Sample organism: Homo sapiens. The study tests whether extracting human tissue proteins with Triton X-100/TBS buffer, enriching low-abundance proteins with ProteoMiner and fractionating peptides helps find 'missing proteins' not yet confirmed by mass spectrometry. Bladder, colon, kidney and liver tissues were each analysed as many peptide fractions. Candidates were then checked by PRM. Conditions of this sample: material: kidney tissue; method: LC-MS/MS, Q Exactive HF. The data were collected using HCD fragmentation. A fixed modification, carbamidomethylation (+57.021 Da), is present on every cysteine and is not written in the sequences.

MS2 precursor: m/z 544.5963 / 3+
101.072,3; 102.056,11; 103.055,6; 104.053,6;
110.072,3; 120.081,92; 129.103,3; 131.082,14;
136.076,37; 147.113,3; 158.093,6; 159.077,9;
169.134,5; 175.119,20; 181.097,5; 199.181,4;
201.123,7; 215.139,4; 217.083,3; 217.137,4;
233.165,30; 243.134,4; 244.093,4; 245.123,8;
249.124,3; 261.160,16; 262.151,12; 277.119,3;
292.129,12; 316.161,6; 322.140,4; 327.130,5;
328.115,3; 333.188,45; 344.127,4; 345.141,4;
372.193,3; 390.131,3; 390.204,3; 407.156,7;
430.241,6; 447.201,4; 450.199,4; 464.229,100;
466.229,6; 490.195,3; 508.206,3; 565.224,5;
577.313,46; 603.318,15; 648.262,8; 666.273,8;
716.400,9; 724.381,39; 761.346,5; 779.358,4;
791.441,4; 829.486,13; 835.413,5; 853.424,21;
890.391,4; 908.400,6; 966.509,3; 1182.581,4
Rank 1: SAYQDTLEFLMASR
How sure: 99%
PTMs: none
Formula: C71H110N18O24S
Monoisotopic mass: 1630.7661 Da
Mass error: +0.6 ppm
Backbone bonds with an ion: 12 of 13
Species: Homo sapiens
Measured neutral mass: 1630.767 Da
Fragment matches:
101.072,3 = immonium Q; 102.056,11 = immonium E; 103.055,6 = none; 104.053,6 = immonium M;
110.072,3 = none; 120.081,92 = immonium F; 129.103,3 = none; 131.082,14 = a2;
136.076,37 = immonium Y; 147.113,3 = none; 158.093,6 = y1-NH3; 159.077,9 = b2;
169.134,5 = none; 175.119,20 = y1; 181.097,5 = none; 199.181,4 = none;
201.123,7 = none; 215.139,4 = internal TL; 217.083,3 = internal DT; 217.137,4 = none;
233.165,30 = internal FL-CO; 243.134,4 = internal LE; 244.093,4 = internal QD; 245.123,8 = y2-NH3;
249.124,3 = internal EF-CO; 261.160,16 = internal FL; 262.151,12 = y2; 277.119,3 = internal EF;
292.129,12 = internal YQ; 316.161,6 = y3-NH3; 322.140,4 = b3; 327.130,5 = internal QDT-H2O;
328.115,3 = none; 333.188,45 = y3; 344.127,4 = none; 345.141,4 = internal QDT;
372.193,3 = internal LEF-H2O; 390.131,3 = none; 390.204,3 = internal LEF; 407.156,7 = internal YQD;
430.241,6 = none; 447.201,4 = y4-NH3; 450.199,4 = b4; 464.229,100 = y4;
466.229,6 = none; 490.195,3 = none; 508.206,3 = internal YQDT; 565.224,5 = b5;
577.313,46 = y5; 603.318,15 = none; 648.262,8 = b6-H2O; 666.273,8 = b6;
716.400,9 = none; 724.381,39 = y6; 761.346,5 = b7-H2O; 779.358,4 = b7;
791.441,4 = none; 829.486,13 = none; 835.413,5 = y7-H2O; 853.424,21 = y7;
890.391,4 = b8-H2O; 908.400,6 = b8; 966.509,3 = y8; 1182.581,4 = y10